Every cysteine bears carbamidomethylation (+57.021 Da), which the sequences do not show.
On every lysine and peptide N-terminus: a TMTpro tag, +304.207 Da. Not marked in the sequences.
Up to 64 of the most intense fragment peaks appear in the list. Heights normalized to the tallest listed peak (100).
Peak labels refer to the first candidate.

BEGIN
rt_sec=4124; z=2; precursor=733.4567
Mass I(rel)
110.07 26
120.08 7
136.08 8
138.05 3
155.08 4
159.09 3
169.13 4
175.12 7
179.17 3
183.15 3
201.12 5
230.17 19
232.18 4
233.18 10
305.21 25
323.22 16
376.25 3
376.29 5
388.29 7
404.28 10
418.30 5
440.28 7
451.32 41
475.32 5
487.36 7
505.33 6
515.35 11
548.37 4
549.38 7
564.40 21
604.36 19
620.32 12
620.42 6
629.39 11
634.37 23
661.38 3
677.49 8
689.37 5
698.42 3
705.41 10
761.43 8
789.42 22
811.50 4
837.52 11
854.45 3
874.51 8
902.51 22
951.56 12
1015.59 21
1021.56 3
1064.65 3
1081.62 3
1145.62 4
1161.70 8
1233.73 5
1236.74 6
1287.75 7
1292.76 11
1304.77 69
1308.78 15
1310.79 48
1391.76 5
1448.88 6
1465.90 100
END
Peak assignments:
mz,ion
451.32,y1 +K
564.40,y2 +I
677.49,y3 +I
837.52,y4 +C
951.56,y5 +N
1064.65,y6 +L
515.35,b2 +PL
629.39,b3 +N
789.42,b4 +C
902.51,b5 +I
1015.59,b6 +I
487.36,a2
761.43,a4
874.51,a5
1465.90,p
305.21,intact tag
Interpretation: PLNCIIK
Probability: 0.98
Modified residues: only the fixed ones | Chemical formula: C54[13C]14H118N12[15N]4O16S | Share of listed intensity explained: 42% | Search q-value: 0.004 | Neutral mass: 1464.899 Da | Stretches of unproven order: none

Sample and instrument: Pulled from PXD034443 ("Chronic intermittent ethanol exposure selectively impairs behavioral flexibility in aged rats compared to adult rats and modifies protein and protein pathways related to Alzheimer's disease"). The sample was taken from Rattus norvegicus. Sample conditions: material: hippocampus; time: young adult (8 weeks old at start); tmt mix: ethanol gavage and water gavage rats; fraction: 19. Protein digestion was performed with trypsin. MS used: Q Exactive HF.